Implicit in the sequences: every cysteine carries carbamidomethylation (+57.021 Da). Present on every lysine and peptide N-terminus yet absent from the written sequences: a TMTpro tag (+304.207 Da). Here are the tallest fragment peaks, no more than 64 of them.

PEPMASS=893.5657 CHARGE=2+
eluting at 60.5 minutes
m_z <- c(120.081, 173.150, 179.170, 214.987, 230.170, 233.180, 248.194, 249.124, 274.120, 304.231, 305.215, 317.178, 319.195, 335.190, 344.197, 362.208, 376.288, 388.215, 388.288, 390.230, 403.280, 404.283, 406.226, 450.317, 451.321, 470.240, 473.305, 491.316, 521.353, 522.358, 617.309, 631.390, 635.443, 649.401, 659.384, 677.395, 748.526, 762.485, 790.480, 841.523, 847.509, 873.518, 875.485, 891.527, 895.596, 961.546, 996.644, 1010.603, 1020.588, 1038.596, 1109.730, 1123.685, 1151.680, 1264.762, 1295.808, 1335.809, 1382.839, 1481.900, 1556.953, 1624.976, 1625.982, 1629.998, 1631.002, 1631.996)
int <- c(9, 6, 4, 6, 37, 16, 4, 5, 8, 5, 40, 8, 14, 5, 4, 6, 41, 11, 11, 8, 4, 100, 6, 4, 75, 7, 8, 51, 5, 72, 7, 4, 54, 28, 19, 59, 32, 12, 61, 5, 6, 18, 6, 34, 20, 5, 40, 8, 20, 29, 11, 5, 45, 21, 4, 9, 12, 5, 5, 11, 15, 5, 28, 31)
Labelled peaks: 120.081 imm(F) | 249.124 int(TF) | 274.120 int(SW) | 305.215 intact tag | 344.197 int(ITF-H2O) | 362.208 int(ITF) | 376.288 a1 | 404.283 b1 | 451.321 y1 | 473.305 b2-H2O | 491.316 b2 | 522.358 y2 | 635.443 y3 | 649.401 a3 | 659.384 b3-H2O | 677.395 b3 | 748.526 y4 | 762.485 a4 | 790.480 b4 | 873.518 b5-H2O | 891.527 b5 | 895.596 y5 | 996.644 y6 | 1010.603 a6 | 1020.588 b6-H2O | 1038.596 b6 | 1109.730 y7 | 1123.685 a7 | 1151.680 b7 | 1264.762 b8 | 1295.808 y8 | 1335.809 b9 | 1382.839 y9
Call: VSWITFLLAK
Reliability: near certain
Mods: only the fixed ones
Formula: C75[13C]14H142N14[15N]4O19
Matched intensity: 77%
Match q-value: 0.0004
Measured neutral mass: 1785.117 Da
Order taken from the database: none

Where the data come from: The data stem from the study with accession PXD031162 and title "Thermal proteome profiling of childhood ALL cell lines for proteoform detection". Species of origin: Homo sapiens. Experimental condition: material: cells; health: childhood B cell precursor acute lymphoblastic leukemia; extract: soluble protein after heat treatment; fraction: 56. Digestion: trypsin. The spectra come from Q Exactive HF, and fragmentation was by HCD.